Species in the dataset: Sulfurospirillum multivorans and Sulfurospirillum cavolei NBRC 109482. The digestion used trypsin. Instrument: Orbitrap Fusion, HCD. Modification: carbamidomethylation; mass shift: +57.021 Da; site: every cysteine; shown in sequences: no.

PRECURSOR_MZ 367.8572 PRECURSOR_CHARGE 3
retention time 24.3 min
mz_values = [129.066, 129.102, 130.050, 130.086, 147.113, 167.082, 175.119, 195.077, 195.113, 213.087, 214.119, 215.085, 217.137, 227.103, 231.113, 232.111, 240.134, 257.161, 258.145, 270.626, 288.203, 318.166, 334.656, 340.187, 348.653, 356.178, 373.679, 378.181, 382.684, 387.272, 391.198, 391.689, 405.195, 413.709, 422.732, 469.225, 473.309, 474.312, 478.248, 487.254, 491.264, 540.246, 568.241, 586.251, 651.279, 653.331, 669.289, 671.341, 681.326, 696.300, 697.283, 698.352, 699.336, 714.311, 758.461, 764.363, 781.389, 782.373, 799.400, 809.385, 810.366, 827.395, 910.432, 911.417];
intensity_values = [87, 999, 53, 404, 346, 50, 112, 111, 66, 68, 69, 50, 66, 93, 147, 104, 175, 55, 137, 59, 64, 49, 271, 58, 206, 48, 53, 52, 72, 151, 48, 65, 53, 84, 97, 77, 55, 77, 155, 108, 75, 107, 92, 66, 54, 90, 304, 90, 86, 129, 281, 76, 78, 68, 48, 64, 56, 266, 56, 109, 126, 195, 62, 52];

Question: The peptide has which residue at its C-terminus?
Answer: Residue: lysine (K).

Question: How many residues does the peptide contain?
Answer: It contains 9 residues.

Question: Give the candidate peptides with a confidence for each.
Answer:
  [Acetyl]-SRPLSDQEK, probability 0.90

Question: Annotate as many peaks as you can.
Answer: 147.113 = y1 | 130.050 = b1 | 698.352 = b6 | 413.709 = b7(2+) | 129.102 = y1-H2O | 130.086 = y1-NH3 | 258.145 = y2-H2O | 478.248 = y8-NH3(2+) | 240.134 = b4-NH3(2+) | 681.326 = b6-NH3 | 809.385 = b7-NH3 | 405.195 = b7-NH3(2+) | 469.225 = b8-H2O(2+)

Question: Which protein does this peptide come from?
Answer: Glycogen phosphorylase, muscle form (PYGM, P00489, Oryctolagus cuniculus), residues 2 to 10.